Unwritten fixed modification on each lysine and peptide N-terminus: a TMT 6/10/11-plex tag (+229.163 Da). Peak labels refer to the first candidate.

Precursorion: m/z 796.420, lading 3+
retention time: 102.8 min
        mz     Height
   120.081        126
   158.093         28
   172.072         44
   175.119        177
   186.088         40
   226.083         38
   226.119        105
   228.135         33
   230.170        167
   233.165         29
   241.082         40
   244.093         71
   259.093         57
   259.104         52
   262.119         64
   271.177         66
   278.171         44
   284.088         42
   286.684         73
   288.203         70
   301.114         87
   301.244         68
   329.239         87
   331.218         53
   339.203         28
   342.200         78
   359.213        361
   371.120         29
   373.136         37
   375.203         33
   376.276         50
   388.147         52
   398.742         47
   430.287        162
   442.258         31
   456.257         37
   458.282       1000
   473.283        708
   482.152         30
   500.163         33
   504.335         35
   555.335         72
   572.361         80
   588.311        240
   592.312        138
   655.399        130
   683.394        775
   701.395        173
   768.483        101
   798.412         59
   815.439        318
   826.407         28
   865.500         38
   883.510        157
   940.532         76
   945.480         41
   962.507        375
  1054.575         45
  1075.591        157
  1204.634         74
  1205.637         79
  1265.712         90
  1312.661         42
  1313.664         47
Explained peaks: y1 +R = 175.119; y2 +I = 288.203; y4 +GQ = 473.283; y5 +D = 588.311; y6 +L = 701.395; y7 +N = 815.439; y8 +F = 962.507; y9 +L = 1075.591; y10 +E = 1204.634; b1 +E = 359.213; b2 +V = 458.282; b3 +P = 555.335; b4 +Q = 683.394; b6 +LS = 883.510; b7 +G = 940.532; b8 +N = 1054.575; b10 +EE = 1312.661; y1-NH3 = 158.093; y2-NH3 = 271.177; y4-NH3 = 456.257; y6-H2O^2 = 342.200; y7-NH3 = 798.412; y8-NH3 = 945.480; b6-H2O = 865.500; a1 = 331.218; a2 = 430.287; a4 = 655.399; int. GN = 172.072; int. GQ = 186.088; int. NE-H2O = 226.083; int. PQ = 226.119; int. NL = 228.135; int. EE-H2O = 241.082; int. NE = 244.093; int. EE = 259.093; int. SGN = 259.104; int. FN = 262.119; int. GNE = 301.114; int. PQL = 339.203; int. NEE = 373.136; int. LFN = 375.203; int. SGNE = 388.147; immonium F = 120.081; whole tag = 230.170; y10 M+1 = 1205.637; b10 M+1 = 1313.664
Shortlist:
- EVPQLSGNEELFNLDGQIR (99%)
Modifications: only the fixed ones
Molecular formula: C101[13C]4H168N27[15N]O35
Calculated mass: 2386.2331 Da
Bond coverage: 16 of 18
From protein: Lipid droplet-associated hydrolase (sturkopf, Q9W0H3)
Position in protein: 79-97
Protein's organism: Drosophila melanogaster

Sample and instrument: Organism of origin: Drosophila melanogaster. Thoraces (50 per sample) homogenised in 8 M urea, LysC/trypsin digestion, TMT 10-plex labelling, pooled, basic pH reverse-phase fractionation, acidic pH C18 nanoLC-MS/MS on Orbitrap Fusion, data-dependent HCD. Cleavage enzyme: trypsin. Acquisition details: instrument Orbitrap Fusion, fragmentation HCD.